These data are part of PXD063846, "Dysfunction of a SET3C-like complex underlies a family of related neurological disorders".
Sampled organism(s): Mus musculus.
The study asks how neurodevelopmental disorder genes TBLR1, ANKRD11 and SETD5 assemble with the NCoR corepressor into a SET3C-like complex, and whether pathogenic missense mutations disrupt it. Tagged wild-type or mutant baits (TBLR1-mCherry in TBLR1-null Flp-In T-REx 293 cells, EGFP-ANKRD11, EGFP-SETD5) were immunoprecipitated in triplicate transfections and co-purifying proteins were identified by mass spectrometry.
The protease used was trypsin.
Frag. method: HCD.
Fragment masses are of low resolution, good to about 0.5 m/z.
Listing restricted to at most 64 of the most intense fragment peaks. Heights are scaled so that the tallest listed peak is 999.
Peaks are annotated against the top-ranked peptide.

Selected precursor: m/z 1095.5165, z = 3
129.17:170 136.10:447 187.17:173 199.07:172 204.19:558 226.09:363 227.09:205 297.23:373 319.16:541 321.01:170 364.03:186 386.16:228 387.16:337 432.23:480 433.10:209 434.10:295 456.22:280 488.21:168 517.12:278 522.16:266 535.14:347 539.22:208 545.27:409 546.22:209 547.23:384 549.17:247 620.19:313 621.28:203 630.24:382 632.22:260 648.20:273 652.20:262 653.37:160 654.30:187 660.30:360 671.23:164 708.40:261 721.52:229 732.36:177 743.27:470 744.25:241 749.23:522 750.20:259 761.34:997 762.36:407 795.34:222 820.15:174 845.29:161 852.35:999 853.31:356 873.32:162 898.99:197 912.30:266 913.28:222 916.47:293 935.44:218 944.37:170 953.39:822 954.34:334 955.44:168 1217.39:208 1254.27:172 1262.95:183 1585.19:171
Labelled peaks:
* 129.17 = y1-18
* 136.10 = imm Y
* 187.17 = y2-17
* 199.07 = a2
* 204.19 = y2
* 319.16 = y3
* 387.16 = b3
* 432.23 = y4
* 545.27 = y5
* 547.23 = b4
* 660.30 = b5
* 708.40 = y6
* 743.27 = b6-18
* 744.25 = b6-18 iso1
* 761.34 = b6
* 762.36 = b6 iso1
* 795.34 = y7
* 852.35 = y8
* 853.31 = y8 iso1
* 935.44 = y9-18
* 953.39 = y9
* 954.34 = y9 iso1
* 1217.39 = b20^2+ or y11
* 1262.95 = y22^2+
Proposed sequence: ILC(cam)C(cam)ITPQAPQC(cam)YAEYVTYTGSYLLDGK (99%)
Modified residues: carbamidomethylation on C3, carbamidomethylation on C4 and carbamidomethylation on C12; Chemical formula: C146H222N34O46S3; Calculated monoisotopic mass: 3283.5240 Da; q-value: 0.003; Precursor neutral mass: 3283.528 Da; Order not fixed by the main ion series: I1-C3, P7-Y19, G27-K28